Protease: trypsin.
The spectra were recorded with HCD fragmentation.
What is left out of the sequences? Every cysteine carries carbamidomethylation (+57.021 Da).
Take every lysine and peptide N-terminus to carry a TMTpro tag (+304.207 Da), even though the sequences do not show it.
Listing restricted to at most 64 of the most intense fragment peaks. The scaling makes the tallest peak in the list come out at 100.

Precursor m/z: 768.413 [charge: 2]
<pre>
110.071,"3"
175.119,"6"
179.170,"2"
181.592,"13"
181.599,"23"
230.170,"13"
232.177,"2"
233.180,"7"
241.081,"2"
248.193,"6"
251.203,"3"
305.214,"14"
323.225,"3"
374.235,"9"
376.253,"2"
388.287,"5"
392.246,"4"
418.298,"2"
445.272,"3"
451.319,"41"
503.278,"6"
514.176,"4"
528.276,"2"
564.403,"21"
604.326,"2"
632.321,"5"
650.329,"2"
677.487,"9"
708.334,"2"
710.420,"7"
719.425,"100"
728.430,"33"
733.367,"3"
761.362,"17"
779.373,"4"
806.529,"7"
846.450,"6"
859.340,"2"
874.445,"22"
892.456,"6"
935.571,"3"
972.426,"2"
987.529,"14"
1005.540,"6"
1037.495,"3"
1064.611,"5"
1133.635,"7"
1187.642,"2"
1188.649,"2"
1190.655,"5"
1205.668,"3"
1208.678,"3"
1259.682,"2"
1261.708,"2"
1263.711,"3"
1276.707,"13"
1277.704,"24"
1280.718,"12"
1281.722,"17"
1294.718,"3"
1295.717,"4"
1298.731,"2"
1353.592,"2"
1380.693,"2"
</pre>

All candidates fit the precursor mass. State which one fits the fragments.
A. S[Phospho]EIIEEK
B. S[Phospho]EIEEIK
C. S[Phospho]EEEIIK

S[Phospho]EEEIIK, option C. Matches among the b and y ions: 3 for A, 5 for B and 8 for C.

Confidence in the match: 99%
Fragment annotation: {"intact tag": 305.214, "y_1": 451.319, "b_2-H3PO4": 503.278, "y_2": 564.403, "b_3-H3PO4": 632.321, "y_3": 677.487, "precursor-H3PO4++": 719.425, "b_4-H3PO4": 761.362, "y_4": 806.529, "b_4": 859.340, "b_5-H3PO4": 874.445, "y_5": 935.571, "b_5": 972.426, "b_6-H3PO4": 987.529, "y_6": 1064.611}